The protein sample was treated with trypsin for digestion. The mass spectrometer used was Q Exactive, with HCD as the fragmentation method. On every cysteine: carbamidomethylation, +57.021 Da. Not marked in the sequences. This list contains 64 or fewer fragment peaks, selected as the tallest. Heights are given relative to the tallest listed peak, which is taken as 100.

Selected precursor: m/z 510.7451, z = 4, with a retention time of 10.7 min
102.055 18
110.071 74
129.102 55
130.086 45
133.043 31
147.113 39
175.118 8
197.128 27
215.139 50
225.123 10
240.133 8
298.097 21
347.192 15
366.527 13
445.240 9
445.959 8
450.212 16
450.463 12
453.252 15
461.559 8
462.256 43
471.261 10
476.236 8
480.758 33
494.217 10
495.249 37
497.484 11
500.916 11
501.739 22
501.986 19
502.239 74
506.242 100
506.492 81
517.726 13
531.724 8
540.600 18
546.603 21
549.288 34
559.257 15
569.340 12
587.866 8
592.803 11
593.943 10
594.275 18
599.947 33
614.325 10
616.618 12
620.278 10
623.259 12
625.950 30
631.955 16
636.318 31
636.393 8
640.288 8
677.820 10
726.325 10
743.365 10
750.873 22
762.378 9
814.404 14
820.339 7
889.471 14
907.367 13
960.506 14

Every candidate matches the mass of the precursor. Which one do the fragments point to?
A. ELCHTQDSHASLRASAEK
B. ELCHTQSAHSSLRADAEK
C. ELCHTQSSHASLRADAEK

The answer is ELCHTQSSHASLRADAEK, option C.

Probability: 99%
What each peak is:
a1: 102.055
H immonium: 110.071
y1-H2O: 129.102
y1-NH3: 130.086
C(cam) immonium: 133.043
y1: 147.113
a2: 215.139
b2-H2O: 225.123
internal CH: 298.097
y3: 347.192
y10³⁺: 366.527
y8²⁺: 445.240
y16⁴⁺: 450.212
y16⁴⁺ iso1: 450.463
y9²⁺: 480.758
y14³⁺: 500.916
parent-H2O⁴⁺: 506.242
parent-NH3⁴⁺: 506.492
b9-H2O²⁺: 531.724
y15³⁺: 546.603
y10²⁺: 549.288
y11²⁺: 592.803
y16³⁺: 599.947
b5-H2O: 623.259
b17³⁺: 631.955
y12²⁺: 636.318
y14²⁺: 750.873
y8: 889.471
y9: 960.506